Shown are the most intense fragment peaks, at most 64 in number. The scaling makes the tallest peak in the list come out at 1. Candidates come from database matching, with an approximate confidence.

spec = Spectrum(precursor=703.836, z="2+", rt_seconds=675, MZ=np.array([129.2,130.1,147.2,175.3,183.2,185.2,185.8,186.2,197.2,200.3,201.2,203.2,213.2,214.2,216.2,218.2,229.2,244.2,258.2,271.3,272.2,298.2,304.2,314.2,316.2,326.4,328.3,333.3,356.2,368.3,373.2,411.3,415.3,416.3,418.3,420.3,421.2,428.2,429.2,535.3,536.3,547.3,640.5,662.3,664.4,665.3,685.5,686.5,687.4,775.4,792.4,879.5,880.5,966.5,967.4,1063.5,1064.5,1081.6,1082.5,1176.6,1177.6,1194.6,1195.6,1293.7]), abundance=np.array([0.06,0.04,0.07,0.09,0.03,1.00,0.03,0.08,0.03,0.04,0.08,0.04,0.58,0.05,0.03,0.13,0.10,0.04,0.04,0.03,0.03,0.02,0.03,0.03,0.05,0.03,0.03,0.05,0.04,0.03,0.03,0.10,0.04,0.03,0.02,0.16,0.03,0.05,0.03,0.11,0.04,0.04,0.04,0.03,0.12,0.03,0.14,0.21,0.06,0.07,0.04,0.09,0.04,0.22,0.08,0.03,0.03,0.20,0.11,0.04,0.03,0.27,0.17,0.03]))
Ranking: {"IVLDSSQEDSDAK": "99%"}
Molecular formula: C57H95N15O26
Theoretical neutral mass: 1405.6573 Da
Cleavages seen: 12 of 12
Neutral mass: 1405.657 Da
Annotated peaks: 129.2 is y1-H2O, 147.2 is y1, 185.2 is a2, 200.3 is y2-H2O, 201.2 is y2-NH3, 213.2 is b2, 218.2 is y2, 316.2 is y3-NH3, 326.4 is b3, 333.3 is y3, 420.3 is y4, 421.2 is y4 iso1, 535.3 is y5, 536.3 is y5 iso1, 664.4 is y6, 665.3 is y6 iso1, 775.4 is y7-NH3, 792.4 is y7, 879.5 is y8, 880.5 is y8 iso1, 966.5 is y9, 967.4 is y9 iso1, 1063.5 is y10-H2O, 1064.5 is y10-NH3, 1081.6 is y10, 1082.5 is y10 iso1, 1176.6 is y11-H2O, 1194.6 is y11, 1195.6 is y11 iso1, 1293.7 is y12

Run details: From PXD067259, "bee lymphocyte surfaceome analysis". The biological source of the sample is Apis mellifera. The study maps the cell surface proteome (surfaceome) of honey bee hemocytes to catalogue proteins that mediate immune cell interactions. Hemocytes were shaved with trypsin to release surface peptides, which were analysed by shotgun proteomics alongside transcriptomics. Experimental condition: material: hemocytes; extract: cell-surface tryptic shaving peptides. Enzyme used for proteolysis: trypsin. Spectra were acquired by HCD fragmentation; the instrument was Orbitrap Exploris 240. Fragment tolerance: 0.5 m/z.